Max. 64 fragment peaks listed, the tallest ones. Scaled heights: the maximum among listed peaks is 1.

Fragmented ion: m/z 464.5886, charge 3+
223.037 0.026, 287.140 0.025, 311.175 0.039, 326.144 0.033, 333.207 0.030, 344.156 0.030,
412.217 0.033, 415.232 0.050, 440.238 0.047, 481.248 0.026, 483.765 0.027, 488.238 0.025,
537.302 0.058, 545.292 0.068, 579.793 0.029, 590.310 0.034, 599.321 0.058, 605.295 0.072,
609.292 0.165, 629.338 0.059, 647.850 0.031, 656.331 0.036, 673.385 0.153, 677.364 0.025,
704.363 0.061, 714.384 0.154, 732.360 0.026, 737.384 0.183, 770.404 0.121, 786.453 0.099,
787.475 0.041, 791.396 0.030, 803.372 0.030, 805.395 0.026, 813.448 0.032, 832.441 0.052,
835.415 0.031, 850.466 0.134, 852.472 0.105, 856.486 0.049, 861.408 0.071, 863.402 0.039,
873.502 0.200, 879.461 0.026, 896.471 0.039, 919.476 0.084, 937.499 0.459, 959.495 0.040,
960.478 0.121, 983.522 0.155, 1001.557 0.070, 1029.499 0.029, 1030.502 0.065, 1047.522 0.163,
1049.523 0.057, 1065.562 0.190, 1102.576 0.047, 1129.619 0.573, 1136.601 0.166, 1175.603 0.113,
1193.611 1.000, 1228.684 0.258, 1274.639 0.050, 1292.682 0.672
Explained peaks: 1193.611 y11, 1292.682 y12, 1129.619 y11-CH4SO, 937.499 y8, 1228.684 y12-CH4SO, 873.502 y8-CH4SO, 1065.562 y9, 737.384 y6, 1136.601 y10, 609.292 y5, 673.385 y6-CH4SO, 850.466 y7, 1175.603 y11-H2O, 919.476 y8-H2O, 1001.557 y9-CH4SO, 545.292 y5-CH4SO, 333.207 y3, 344.156 int. GAQS
Best hit: VVGAQSLKEM(ox)VSK 99%
Modifications: oxidation on M10; Precursor mass error: -3.6 ppm; Matched intensity: 65%; Bond coverage: 9 of 12; Source protein: 6-phosphogluconate dehydrogenase, decarboxylating (PGD, P52209); Protein positions: 52-64; Protein's organism: Homo sapiens

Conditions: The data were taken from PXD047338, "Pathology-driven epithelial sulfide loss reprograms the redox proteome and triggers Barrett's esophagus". Sample species: Homo sapiens. Sample details: material: esophageal biopsy. Proteins were cut into peptides with trypsin. Tandem mass spectra were obtained on timsTOF Pro 2.